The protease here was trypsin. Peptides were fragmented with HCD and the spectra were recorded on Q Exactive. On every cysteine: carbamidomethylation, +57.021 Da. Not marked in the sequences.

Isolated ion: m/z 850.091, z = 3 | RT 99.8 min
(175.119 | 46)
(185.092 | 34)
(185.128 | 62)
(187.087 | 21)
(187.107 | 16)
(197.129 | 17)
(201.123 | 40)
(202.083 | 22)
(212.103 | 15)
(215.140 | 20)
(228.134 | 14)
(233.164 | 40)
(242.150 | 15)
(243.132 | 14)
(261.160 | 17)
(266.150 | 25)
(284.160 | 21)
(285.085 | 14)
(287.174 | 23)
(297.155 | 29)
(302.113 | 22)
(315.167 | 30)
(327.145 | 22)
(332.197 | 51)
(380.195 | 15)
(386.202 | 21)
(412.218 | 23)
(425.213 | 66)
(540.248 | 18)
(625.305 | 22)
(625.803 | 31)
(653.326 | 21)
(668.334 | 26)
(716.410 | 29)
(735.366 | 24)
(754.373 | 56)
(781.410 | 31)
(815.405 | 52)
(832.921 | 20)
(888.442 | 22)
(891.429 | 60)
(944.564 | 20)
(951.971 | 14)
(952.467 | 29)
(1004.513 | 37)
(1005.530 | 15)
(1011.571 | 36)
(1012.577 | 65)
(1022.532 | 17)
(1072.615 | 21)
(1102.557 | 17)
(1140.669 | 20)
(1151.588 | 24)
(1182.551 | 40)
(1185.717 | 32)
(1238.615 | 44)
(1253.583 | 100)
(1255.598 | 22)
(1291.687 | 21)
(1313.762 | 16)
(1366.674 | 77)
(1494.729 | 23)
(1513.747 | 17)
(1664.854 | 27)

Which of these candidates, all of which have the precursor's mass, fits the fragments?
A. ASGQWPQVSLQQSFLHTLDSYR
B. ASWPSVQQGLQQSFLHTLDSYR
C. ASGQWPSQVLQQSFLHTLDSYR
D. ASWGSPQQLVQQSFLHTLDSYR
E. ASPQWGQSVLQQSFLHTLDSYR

Pick B, ASWPSVQQGLQQSFLHTLDSYR.

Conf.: 0.99
Annotation: 175.119 is y1, 266.150 is internal PSV-H2O, 284.160 is internal PSV, 297.155 is internal SVQ-H2O, 315.167 is internal SVQ, 327.145 is b3-H2O, 412.218 is internal PSVQ, 425.213 is y3, 540.248 is y4, 653.326 is y5, 754.373 is y6, 832.921 is y14^2+, 888.442 is y15-NH3^2+, 891.429 is y7, 951.971 is y16-H2O^2+, 952.467 is y16-NH3^2+, 1004.513 is y8, 1102.557 is y19^2+, 1151.588 is y9, 1238.615 is y10, 1366.674 is y11, 1494.729 is y12, 1664.854 is y14